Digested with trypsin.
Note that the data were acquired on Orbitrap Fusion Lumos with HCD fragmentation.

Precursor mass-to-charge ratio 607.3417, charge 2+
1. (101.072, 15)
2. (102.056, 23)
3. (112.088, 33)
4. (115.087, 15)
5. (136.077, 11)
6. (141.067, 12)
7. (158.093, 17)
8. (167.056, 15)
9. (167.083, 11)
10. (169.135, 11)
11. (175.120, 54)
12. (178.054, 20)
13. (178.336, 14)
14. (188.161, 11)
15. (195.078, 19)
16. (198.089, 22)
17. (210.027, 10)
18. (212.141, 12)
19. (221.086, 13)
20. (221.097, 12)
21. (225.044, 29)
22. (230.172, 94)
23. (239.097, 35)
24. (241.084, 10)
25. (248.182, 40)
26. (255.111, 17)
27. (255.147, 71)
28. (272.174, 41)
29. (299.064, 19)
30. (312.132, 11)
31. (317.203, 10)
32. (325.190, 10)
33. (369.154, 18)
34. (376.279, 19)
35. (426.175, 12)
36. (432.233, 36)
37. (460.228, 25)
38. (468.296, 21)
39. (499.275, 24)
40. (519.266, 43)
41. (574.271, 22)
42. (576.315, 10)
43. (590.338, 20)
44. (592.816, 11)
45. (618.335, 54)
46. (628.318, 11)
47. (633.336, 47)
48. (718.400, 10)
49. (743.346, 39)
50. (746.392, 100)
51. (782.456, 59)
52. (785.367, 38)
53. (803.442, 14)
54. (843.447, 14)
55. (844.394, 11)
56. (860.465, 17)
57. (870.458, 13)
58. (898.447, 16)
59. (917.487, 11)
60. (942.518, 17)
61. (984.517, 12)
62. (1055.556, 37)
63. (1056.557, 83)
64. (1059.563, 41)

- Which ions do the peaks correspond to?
  101.072 [Imm-Q]; 112.088 [Imm-R-NH3]; 158.093 [y1-NH3]; 175.120 [y1]; 230.172 [whole tag]; 255.147 [y2-NH3]; 272.174 [y2]; 317.203 [b1]; 325.190 [internal-VQP]; 432.233 [b2]; 468.296 [y4]; 519.266 [b3]; 590.338 [a4]; 618.335 [b4]; 718.400 [a5]; 746.392 [b5]; 782.456 [y7]; 843.447 [b6]; 942.518 [b7]

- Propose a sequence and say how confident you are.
  [+229.1629]-SDSVQPVPR
Probability: 0.99

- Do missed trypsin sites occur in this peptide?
  Zero.

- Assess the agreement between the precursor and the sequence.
  +1.9 ppm, based on a calculated m/z of 607.3405.